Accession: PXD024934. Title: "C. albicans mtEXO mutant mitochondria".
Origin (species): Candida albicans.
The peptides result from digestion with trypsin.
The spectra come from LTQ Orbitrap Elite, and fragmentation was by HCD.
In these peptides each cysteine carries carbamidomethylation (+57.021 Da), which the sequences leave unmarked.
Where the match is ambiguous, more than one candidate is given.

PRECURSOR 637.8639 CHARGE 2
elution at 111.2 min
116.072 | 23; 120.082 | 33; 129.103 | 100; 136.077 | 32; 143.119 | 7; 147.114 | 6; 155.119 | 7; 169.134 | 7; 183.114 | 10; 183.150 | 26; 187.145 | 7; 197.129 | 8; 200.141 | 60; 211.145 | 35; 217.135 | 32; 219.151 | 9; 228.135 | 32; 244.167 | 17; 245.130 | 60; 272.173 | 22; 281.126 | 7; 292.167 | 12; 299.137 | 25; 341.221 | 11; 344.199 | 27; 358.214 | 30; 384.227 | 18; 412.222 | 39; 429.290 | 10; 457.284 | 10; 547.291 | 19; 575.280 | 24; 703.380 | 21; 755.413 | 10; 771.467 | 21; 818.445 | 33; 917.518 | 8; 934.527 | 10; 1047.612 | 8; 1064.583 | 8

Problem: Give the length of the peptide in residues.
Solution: A total of 11 residues.

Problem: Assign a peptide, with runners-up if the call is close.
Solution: {"LPFVPSNLYKP": "99%"}

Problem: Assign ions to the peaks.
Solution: 116.072 = y1, 120.082 = imm(F), 136.077 = imm(Y), 183.150 = a2, 211.145 = b2, 244.167 = y2, 281.126 = int(PSN-H2O), 299.137 = int(PSN), 344.199 = int(PFV), 358.214 = b3, 412.222 = int(PSNL), 429.290 = a4, 457.284 = b4, 703.380 = y6-H2O, 755.413 = b7, 818.445 = y7, 917.518 = y8, 1064.583 = y9

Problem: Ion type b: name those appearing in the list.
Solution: b2, b3, b4 and b7.

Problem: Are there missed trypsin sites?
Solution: It has none.